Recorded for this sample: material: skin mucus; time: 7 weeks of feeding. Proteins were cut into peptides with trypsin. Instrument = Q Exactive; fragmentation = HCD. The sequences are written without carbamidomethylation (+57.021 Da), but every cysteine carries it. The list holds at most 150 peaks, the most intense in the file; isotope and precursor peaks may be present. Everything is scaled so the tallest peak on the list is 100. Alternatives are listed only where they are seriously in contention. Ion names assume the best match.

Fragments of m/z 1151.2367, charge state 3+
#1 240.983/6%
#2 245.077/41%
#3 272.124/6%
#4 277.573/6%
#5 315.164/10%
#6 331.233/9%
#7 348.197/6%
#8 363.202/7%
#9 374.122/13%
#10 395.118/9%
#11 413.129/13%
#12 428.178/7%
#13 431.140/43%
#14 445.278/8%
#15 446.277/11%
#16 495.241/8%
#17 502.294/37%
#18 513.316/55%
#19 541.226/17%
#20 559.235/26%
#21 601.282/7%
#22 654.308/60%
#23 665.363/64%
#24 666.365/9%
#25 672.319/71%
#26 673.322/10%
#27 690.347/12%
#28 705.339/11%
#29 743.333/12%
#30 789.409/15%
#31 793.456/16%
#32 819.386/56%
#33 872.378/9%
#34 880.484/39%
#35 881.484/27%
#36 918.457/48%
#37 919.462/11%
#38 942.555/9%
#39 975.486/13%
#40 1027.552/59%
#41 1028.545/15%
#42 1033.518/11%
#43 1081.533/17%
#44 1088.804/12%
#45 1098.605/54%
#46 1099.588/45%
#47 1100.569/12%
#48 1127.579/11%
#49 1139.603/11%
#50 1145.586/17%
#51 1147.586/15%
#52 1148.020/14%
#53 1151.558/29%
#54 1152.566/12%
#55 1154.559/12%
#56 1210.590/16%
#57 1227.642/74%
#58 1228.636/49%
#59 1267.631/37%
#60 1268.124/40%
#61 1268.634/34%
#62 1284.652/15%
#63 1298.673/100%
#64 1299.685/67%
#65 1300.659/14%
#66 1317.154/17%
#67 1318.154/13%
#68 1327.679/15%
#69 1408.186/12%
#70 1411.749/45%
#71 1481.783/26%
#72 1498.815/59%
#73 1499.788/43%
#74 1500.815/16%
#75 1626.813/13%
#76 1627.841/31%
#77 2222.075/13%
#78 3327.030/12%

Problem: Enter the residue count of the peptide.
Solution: 32 residues.

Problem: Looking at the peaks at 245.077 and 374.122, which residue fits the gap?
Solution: The gap is 129.045, which matches glutamate (E), residue mass 129.043.

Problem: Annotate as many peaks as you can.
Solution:
331.233	y3
445.278	y4
502.294	y5
665.363	y6
793.456	y7
880.484	y8
1027.552	y9
1098.605	y10
1227.642	y11
1298.673	y12
1411.749	y13
1498.815	y14
1210.590	y22++
1267.631	y24++
1317.154	y25++
245.077	b2
374.122	b3
431.140	b4
559.235	b5
672.319	b6
819.386	b7
918.457	b8
975.486	b9
1145.586	b11
690.347	b13++
1481.783	y14-NH3
413.129	b4-H2O
541.226	b5-H2O
654.308	b6-H2O
1127.579	b11-H2O
272.124	int(AEA)
315.164	int(EGK)
363.202	int(FSK)
446.277	int(GKLF)
666.365	y6 isotope
673.322	b6 isotope
881.484	y8 isotope
919.462	b8 isotope
1228.636	y11 isotope
1268.124	y24++ isotope
1268.634	y24++ 2nd isotope
1299.685	y12 isotope

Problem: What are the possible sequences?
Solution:
* (ac)-SDEGKLFVGGLSFDTTEQSLAEAFSKYGNIAK [confident]